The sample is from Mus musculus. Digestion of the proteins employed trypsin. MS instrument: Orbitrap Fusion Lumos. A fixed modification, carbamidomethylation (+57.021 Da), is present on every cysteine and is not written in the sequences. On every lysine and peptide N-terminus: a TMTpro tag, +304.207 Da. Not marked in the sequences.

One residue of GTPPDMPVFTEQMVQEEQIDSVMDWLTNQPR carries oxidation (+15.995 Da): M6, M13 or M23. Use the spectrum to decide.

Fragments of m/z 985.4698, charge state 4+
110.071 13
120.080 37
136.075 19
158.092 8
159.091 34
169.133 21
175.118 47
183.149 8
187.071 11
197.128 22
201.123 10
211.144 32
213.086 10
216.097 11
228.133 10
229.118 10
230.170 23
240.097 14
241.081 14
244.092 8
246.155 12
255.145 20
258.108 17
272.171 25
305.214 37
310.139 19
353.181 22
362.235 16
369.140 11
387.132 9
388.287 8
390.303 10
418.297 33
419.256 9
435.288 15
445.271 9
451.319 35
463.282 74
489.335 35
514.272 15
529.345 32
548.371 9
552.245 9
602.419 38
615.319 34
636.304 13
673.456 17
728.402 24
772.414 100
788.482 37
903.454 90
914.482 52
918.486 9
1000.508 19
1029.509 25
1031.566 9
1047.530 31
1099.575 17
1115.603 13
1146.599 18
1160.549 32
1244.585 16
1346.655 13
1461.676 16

Modification site M13, peptide GTPPDMPVFTEQM[Oxidation]VQEEQIDSVMDWLTNQPR. b6 at 903.454, b7 at 1000.508 and b8 at 1099.575 can be explained by M13 but not by M6. What is seen for y9 at 1160.549 and y11 at 1346.655 fits M13 and does not fit M23.

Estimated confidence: confident
Peaks accounted for:
- 120.080: F immonium
- 158.092: y1-NH3
- 159.091: W immonium
- 169.133: internal PV-CO
- 175.118: y1
- 197.128: internal PV
- 201.123: internal ID-CO
- 213.086: internal PD
- 216.097: internal TN
- 228.133: internal VQ
- 229.118: internal ID
- 240.097: internal EQ-H2O
- 255.145: y2-NH3
- 258.108: internal EQ
- 272.171: y2
- 305.214: tag ion
- 310.139: internal PPD
- 362.235: b1
- 435.288: a2
- 445.271: b2-H2O
- 463.282: b2
- 514.272: y4
- 615.319: y5
- 728.402: y6
- 772.414: b5
- 903.454: b6
- 914.482: y7
- 1000.508: b7
- 1029.509: y8
- 1099.575: b8
- 1160.549: y9
- 1346.655: y11
- 1461.676: y12
Likely co-fragmented peptide: LALADAGDTVEDANFVEAMADAGILR (3+), giving b2 489.335, y5 529.345, b3 602.419, b4 673.456, b5 788.482, b8 1031.566